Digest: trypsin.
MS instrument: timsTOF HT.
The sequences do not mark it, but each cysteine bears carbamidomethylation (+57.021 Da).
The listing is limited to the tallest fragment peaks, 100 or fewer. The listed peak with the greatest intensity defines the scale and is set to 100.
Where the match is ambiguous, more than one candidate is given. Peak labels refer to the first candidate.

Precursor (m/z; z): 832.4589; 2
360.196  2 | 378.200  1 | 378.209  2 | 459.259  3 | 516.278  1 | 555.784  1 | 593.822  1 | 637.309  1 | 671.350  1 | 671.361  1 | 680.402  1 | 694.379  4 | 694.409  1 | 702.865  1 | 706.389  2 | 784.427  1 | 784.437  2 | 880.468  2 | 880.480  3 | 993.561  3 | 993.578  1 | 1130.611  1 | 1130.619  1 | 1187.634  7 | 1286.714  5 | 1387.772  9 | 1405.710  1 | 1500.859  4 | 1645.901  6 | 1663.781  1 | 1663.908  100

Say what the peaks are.
680.402 → y6
880.480 → y8 +Q[Deamidated]A
993.561 → y9 +L
1130.619 → y10 +H
1187.634 → y11 +G
1286.714 → y12 +V
1387.772 → y13 +T
694.379 → y13++
1500.859 → y14 +I
378.200 → b3 +YIT
671.350 → b6 +VGH
784.437 → b7 +L
702.865 → b13++
360.196 → b3-H2O
459.259 → b4-H2O
516.278 → b5-H2O
555.784 → b11-H2O++
637.309 → b12-H2O++
1663.908 → p

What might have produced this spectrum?
YITVGHLQ[Deamidated]AGSYLLK
P(correct): 95%
Close rivals: none close

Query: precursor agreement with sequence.
The expected m/z is 832.4563, making the error +3.1 ppm.

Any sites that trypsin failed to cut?
None present.